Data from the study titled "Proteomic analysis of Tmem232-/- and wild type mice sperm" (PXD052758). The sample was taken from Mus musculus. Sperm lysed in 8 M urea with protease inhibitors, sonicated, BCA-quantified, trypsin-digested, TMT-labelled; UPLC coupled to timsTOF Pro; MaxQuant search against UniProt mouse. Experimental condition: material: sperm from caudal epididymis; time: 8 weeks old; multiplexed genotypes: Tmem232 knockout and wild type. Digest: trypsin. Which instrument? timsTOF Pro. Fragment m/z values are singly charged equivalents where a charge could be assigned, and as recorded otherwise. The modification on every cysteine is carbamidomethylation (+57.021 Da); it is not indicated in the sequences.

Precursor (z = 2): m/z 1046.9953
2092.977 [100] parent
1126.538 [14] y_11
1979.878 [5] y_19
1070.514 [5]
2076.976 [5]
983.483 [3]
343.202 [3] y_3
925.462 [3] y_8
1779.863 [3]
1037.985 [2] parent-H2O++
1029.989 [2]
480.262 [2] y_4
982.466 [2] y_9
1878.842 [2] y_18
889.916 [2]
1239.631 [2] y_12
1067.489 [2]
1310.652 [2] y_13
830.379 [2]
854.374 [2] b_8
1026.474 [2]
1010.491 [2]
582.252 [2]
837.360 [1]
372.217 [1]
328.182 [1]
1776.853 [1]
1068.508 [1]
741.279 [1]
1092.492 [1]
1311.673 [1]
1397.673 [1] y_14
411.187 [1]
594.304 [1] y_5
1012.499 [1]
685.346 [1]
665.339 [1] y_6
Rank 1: LTGYTCSAIGSGPYANHAPR
Probability: 0.99
Precursor error: -1.7 ppm; Intensity explained: 77%; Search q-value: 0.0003; Taxon: Mus musculus; Order not shown by the fragments: G3-C6, G10-S11, P13-Y14, A18-R20